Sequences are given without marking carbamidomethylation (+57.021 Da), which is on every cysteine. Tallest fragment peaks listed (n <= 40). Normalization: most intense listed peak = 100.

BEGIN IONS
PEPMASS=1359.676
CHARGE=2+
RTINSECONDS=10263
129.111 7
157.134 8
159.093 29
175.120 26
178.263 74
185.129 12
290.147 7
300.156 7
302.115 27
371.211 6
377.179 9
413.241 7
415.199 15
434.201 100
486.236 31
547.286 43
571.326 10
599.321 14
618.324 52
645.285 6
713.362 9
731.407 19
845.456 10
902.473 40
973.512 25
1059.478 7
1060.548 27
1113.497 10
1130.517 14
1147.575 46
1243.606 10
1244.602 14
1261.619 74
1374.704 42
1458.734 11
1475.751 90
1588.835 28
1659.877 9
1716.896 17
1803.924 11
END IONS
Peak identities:
157.134: a2
159.093: immonium W
175.120: y1
185.129: b2
290.147: y2
302.115: int(WD)
371.211: b3
377.179: y3
415.199: int(LWD)
434.201: y4
486.236: b4
547.286: y5
571.326: a5
599.321: b5
618.324: y6
713.362: b6
731.407: y7
845.456: y8
902.473: y9
973.512: y10
1059.478: b10
1060.548: y11
1113.497: b11-NH3
1130.517: b11
1147.575: y12
1243.606: b12
1244.602: y13-NH3
1261.619: y13
1374.704: y14
1458.734: y15-NH3
1475.751: y15
1588.835: y16
1659.877: y17
1716.896: y18
1803.924: y19
Top hit: ALWDLNSDSGAITLNSSAGNLAIGSDR [confident, 99%]
PTMs: none
Chemical formula: C114H184N34O43
Calculated mass: 2717.3257 Da
Backbone bonds with an ion: 24 of 26
Species: Rhizobium etli

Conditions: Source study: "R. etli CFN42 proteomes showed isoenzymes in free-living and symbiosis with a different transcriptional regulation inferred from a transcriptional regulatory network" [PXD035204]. The sample derives from Rhizobium etli CFN 42. Digestion protease: trypsin. Acquired on LTQ with HCD.